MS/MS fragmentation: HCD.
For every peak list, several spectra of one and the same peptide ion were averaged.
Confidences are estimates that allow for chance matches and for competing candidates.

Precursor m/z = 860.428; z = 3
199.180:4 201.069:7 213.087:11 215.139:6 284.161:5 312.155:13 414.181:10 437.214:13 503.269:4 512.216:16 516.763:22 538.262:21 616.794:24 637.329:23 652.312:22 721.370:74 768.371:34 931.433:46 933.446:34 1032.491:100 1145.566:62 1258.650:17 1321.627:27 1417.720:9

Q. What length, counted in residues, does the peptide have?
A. 23 residues in total.

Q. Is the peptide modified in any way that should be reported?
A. Yep: carbamidomethylation on C4.

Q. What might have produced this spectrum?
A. VPGC(+57.02)PPIPDVMSAIITYMVTFDR (confidence 0.99)

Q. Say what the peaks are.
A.
m/z 721.370: b7
m/z 1145.566: y9
m/z 931.433: y7
m/z 768.371: y6
m/z 933.446: b9
m/z 1321.627: b13
m/z 637.329: y5
m/z 538.262: y4
m/z 1258.650: y10
m/z 437.214: y3
m/z 312.155: internal PDV
m/z 213.087: internal PD
m/z 414.181: b4
m/z 215.139: internal IT

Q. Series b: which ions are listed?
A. b4, b7, b9 and b13.

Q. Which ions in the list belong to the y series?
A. y3, y4, y5, y6, y7, y9 and y10.

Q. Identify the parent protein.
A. Hydrogenase-1 small chain (hyaA, P69739), residues 191 to 213.